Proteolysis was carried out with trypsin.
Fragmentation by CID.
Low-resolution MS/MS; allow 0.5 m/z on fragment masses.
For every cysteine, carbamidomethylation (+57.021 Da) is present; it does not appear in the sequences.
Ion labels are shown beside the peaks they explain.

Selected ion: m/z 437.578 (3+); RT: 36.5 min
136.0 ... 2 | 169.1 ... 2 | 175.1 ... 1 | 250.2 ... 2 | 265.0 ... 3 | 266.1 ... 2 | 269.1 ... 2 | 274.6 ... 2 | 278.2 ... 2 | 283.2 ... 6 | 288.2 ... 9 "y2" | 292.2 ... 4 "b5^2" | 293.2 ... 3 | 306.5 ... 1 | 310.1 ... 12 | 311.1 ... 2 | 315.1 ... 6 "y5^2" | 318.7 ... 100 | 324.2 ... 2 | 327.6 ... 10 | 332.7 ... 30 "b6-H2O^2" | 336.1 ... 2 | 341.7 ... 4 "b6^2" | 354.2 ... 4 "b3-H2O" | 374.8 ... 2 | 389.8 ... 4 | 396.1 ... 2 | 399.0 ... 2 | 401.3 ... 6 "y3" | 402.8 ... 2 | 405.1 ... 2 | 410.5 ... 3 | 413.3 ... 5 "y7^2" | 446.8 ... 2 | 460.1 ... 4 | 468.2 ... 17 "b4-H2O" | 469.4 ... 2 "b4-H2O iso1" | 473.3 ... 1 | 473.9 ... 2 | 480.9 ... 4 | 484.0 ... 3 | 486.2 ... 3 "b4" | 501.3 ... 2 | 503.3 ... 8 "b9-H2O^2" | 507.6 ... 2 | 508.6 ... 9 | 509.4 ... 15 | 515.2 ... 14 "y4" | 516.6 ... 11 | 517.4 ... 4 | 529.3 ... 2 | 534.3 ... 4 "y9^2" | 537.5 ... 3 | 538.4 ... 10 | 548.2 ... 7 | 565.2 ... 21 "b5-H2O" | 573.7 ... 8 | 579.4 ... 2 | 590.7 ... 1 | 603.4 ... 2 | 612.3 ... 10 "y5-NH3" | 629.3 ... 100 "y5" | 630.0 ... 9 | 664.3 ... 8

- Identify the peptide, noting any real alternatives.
  ENKNPVNNLIR
Estimated probability: 99%

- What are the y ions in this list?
  y2, y3, y4, y5, y7 and y9.

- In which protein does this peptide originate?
  Nectin-3 (Nectin3, Q9JLB9, Mus musculus), residues 473 to 483.

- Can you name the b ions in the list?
  b4, b5 and b6.